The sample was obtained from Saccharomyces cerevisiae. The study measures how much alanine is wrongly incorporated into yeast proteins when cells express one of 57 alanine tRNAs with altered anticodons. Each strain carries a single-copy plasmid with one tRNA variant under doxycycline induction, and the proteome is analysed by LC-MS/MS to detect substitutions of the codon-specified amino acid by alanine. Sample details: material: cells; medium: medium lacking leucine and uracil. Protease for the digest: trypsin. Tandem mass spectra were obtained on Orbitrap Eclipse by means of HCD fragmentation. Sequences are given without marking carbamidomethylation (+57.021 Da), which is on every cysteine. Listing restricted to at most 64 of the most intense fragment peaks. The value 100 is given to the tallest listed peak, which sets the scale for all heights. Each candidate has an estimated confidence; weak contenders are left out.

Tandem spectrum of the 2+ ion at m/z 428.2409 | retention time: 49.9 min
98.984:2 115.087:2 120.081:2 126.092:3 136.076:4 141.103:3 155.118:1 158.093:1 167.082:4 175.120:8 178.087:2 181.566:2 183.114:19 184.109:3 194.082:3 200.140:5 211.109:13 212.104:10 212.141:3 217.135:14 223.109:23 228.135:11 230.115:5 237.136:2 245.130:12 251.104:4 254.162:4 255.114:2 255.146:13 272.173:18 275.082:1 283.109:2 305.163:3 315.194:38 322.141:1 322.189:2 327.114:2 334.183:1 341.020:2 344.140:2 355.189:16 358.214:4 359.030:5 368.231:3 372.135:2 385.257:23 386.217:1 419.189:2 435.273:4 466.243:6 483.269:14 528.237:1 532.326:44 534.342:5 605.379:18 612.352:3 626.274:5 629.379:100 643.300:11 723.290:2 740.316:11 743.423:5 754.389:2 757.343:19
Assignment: SYAVLFR - 0.90
Chemical formula: C41H62N10O10 | Precursor mass error: +2.6 ppm | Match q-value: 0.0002 | Protein: Uncharacterized protein YGL082W (YGL082W, P53155) | Residues: 207-213 | Residues whose order the peaks leave open: S1-Y2
Marked peaks: 120.08 -> immonium F, 136.08 -> immonium Y, 158.09 -> y1-NH3, 175.12 -> y1, 223.11 -> a2, 251.10 -> b2, 305.16 -> y2-NH3, 322.14 -> b3, 322.19 -> y2, 435.27 -> y3, 534.34 -> y4, 605.38 -> y5